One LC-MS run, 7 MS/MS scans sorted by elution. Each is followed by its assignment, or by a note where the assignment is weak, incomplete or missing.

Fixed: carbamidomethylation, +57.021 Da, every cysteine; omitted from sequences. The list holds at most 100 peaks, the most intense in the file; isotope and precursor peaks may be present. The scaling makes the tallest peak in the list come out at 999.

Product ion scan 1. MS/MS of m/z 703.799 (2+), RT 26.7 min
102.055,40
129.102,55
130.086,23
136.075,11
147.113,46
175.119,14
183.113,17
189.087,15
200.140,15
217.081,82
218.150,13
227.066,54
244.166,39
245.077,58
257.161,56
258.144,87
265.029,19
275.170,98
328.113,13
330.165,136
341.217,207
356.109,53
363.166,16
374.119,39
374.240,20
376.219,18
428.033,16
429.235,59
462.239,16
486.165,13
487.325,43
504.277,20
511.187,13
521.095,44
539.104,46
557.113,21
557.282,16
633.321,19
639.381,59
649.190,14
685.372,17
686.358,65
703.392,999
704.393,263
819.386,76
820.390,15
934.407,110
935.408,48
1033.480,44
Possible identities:
  EDEVDGEEQTQK, near certain
Ion assignments: 934.407 y8 | 275.170 y2 | 258.144 y2-17 | 217.081 a2 | 819.386 y7 | 245.077 b2 | 257.161 y2-18 | 129.102 y1-18 | 227.066 b2-18 | 356.109 b3-18 | 935.408 y8 13C | 147.113 y1 | 1033.480 y9 | 102.055 a1 | 374.119 b3 | 130.086 y1-17 | 504.277 y4 | 633.321 y5 | 376.219 y3 | 820.390 y7 13C

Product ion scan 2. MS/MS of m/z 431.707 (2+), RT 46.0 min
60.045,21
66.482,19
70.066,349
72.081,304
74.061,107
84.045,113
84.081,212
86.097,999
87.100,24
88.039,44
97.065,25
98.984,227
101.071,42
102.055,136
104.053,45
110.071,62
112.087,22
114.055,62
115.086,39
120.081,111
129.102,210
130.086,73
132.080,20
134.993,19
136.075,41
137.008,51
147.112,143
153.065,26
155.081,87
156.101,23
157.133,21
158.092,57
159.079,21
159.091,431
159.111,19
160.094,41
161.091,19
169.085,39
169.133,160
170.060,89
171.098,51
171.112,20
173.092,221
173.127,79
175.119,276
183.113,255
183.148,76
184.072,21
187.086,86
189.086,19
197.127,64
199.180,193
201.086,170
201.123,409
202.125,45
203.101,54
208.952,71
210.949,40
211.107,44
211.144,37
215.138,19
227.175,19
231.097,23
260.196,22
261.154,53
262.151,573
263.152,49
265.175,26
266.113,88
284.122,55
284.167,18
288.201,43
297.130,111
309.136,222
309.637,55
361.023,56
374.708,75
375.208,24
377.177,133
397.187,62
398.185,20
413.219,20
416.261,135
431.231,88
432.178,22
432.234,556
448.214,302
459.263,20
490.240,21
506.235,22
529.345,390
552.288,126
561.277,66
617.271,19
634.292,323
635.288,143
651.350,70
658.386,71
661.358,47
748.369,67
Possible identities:
  EVWADSR, near certain
Ion assignments: 262.151 y2 | 159.091 imm W | 201.123 a2 | 634.292 y5 | 72.081 imm V | 448.214 y4 | 175.119 y1 | 309.136 y5-17(2+) | 102.055 a1 | 377.177 y3 | 84.045 imm E-18 | 397.187 b3-18 | 158.092 y1-17 | 309.637 y5-17(2+) 13C | 263.152 y2 13C | 202.125 a2 13C | 211.107 b2-18 | 88.039 imm D | 160.094 imm W 13C | 112.087 imm R-17 | 60.045 imm S | 617.271 y5-17

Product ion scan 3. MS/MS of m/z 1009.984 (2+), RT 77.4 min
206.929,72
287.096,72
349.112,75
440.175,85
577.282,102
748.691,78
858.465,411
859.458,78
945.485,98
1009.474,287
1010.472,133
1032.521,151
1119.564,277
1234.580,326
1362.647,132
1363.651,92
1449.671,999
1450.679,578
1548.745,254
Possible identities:
  LGNDAVSQDSSSPALSSVER, very likely
Ion assignments: 1449.671 y14 | 1450.679 y14 13C | 858.465 y8 | 1234.580 y12 | 1119.564 y11 | 1548.745 y15 | 1032.521 y10 | 1362.647 y13 | 577.282 y5 | 945.485 y9 | 1363.651 y13 13C | 287.096 internal GND

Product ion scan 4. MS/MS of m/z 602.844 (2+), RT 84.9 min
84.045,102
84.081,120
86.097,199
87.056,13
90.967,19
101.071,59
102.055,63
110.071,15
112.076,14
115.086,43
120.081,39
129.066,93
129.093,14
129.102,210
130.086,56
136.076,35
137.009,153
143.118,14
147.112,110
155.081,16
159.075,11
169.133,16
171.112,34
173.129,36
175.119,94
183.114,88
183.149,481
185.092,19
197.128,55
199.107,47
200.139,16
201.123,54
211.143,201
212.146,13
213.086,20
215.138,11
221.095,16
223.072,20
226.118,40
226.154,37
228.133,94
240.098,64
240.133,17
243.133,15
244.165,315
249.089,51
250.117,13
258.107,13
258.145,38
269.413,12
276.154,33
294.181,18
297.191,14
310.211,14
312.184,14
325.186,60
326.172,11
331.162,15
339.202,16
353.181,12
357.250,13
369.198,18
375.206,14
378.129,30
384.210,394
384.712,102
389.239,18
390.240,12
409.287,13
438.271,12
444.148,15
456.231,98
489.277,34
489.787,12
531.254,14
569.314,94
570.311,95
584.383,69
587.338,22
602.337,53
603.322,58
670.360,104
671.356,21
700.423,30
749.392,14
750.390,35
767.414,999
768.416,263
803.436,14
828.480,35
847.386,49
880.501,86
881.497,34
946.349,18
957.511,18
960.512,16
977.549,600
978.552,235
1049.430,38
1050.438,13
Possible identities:
  GAVPLPTISGHR, near certain
Ion assignments: 767.414 y7 | 977.549 y9 | 183.149 internal PL-28 | 384.210 y7(2+) | 768.416 y7 13C | 978.552 y9 13C | 211.143 internal PL | 86.097 imm L/I | 670.360 y6 | 384.712 y7(2+) 13C | 456.231 y4 | 569.314 y5 | 228.133 b3 | 175.119 y1 | 129.066 b2 | 183.114 internal IS-18 | 880.501 y8 | 325.186 b4 | 101.071 a2 | 197.128 internal VP | 201.123 internal IS | 199.107 internal PT | 258.145 internal ISG | 173.129 internal IS-28 | 750.390 y7-17 | 881.497 y8 13C | 489.277 y9(2+) | 171.112 internal AV | 369.198 y3 | 240.133 internal ISG-18 | 200.139 a3 | 169.133 internal VP-28 | 110.071 imm H | 375.206 y7-18(2+) | 297.191 a4 | 143.118 internal AV-28 | 310.211 internal VPL | 212.146 internal PL 13C | 438.271 b5 | 215.138 internal TI

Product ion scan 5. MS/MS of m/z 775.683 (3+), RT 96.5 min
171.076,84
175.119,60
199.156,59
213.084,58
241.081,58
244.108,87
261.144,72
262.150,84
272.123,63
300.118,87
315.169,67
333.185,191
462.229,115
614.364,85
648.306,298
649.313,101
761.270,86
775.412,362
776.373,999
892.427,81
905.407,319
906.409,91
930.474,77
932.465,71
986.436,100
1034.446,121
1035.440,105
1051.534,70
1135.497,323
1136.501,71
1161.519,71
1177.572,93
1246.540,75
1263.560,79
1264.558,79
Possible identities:
  GLPSSASDM[Oxidation]SLQTEEQWEASR, very likely
Ion assignments: 1135.497 y9 | 905.407 y7 | 648.306 y5 | 333.185 y3 | 1034.446 y8 | 462.229 y4 | 1035.440 y8 13C | 649.313 y5 13C | 906.409 y7 13C | 262.150 y2 | 1263.560 y10 | 1264.558 y10 13C | 1246.540 y10-17 | 1136.501 y9 13C | 272.123 internal PSS | 175.119 y1

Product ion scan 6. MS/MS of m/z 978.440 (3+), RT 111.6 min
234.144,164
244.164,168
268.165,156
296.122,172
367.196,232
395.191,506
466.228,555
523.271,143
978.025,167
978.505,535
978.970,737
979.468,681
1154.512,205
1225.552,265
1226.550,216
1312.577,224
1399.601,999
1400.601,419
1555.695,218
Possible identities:
  QSPVAMETASTGM[Oxidation]AGVSSAMDHTFSTTSK, toss-up
  QSPVAM[Oxidation]ETASTGMAGVSSAMDHTFSTTSK, toss-up
These differ only in where the modification sits.
Ion assignments for the leading candidate: 1399.601 y13 | 466.228 b5-17 | 395.191 b4-17 | 1400.601 y13 13C | 1225.552 y11 | 1312.577 y12 | 1555.695 y15 | 1226.550 y11 13C | 1154.512 y10 | 296.122 b3-17 | 234.144 y2 | 268.165 internal PVA | 523.271 y5

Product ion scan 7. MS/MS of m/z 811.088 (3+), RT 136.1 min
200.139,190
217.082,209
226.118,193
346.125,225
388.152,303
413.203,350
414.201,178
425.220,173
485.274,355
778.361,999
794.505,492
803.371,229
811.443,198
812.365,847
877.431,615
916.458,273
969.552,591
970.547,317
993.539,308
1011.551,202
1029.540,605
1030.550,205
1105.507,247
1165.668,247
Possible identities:
  SEEIKDTILPTVDLVSQETGEK, very likely
Ion assignments: 778.361 y7 | 877.431 y8 | 1029.540 b9 | 413.203 internal PTVD | 916.458 b8 | 803.371 b7 | 346.125 b3 | 217.082 b2 | 1030.550 b9 13C | 1011.551 b9-18

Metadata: Species in the dataset: Macaca mulatta and Rattus norvegicus. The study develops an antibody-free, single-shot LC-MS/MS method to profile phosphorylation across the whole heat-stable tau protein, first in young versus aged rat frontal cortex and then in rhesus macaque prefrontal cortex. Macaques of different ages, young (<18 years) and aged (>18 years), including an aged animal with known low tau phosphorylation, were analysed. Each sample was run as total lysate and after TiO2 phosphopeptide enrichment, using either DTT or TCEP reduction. The sample: material: dorsolateral prefrontal cortex; time: 19.5 years of age; age group: aged, low tau phosphorylation; extract: heat-stable fraction, total lysate (unenriched). Cleavage enzyme: trypsin. Note that the instrument was Q Exactive.